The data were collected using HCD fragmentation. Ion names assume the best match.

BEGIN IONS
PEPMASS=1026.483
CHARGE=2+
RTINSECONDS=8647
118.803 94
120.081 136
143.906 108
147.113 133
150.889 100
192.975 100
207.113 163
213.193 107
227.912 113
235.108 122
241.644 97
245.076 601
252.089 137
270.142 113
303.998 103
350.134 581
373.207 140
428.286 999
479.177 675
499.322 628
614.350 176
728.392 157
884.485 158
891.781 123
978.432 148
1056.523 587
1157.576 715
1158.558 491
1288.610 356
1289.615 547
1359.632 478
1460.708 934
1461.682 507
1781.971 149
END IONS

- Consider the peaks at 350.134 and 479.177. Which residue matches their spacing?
  Observed 129.043, residue mass 129.043, matched to glutamate (E).

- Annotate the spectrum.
  - 120.081: immonium F
- 147.113: y1
- 207.113: a2
- 235.108: b2
- 245.076: internal-N[+0.9840]E
- 350.134: b3
- 428.286: y4
- 479.177: b4
- 499.322: y5
- 614.350: y6
- 728.392: y7
- 884.485: y9
- 978.432: b9-H2O
- 1056.523: y11
- 1157.576: y12
- 1288.610: y13
- 1289.615: y13 iso1
- 1460.708: y15

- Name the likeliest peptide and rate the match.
  SFN[+0.9840]EITAMTGDGVNDAPALK
Assignment confidence: very high